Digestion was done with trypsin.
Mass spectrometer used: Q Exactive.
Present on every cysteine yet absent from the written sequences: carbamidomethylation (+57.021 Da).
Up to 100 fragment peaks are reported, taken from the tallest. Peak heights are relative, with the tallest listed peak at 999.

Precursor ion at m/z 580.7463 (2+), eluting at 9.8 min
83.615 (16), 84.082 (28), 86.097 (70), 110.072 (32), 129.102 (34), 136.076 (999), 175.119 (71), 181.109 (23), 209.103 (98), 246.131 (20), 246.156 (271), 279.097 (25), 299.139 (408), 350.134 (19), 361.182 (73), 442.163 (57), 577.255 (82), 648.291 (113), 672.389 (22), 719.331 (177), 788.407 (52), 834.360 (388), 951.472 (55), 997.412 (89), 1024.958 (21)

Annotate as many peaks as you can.
Y immonium 136.08, y1+ 175.12, y2+ 246.16, int. YD 279.10, a2+ 299.14, int. YDA 350.13, y3+ 361.18, b3+ 442.16, y5+ 577.26, y6+ 648.29, y7+ 719.33, y8+ 834.36, y9+ 997.41

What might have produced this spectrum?
YYDAATDDAR, 99%

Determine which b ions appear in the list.
b3.